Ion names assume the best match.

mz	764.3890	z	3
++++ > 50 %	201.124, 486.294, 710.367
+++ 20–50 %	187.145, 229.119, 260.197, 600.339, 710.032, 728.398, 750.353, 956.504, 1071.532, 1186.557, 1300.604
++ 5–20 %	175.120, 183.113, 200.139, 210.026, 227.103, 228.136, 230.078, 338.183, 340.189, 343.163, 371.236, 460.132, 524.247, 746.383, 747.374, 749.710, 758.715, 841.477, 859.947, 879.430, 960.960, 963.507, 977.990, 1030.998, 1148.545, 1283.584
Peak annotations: 338.183 y2; 524.247 y4; 750.353 y6; 879.430 y15++; 960.960 y16++; 371.236 b3; 1148.545 y10-NH3; 187.145 a2; 758.715 parent-NH3+++
Top hit: TIRYTIQSYASTRPEGERY - highly likely
Elemental formula: C100H155N29O33; Precursor mass error: +4.8 ppm; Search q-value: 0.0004; Residues whose order the peaks leave open: T1-R3, T5-R13, P14-E15, G16-E17, R18-Y19

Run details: Cleaved with trypsin. For these measurements the instrument was Q Exactive.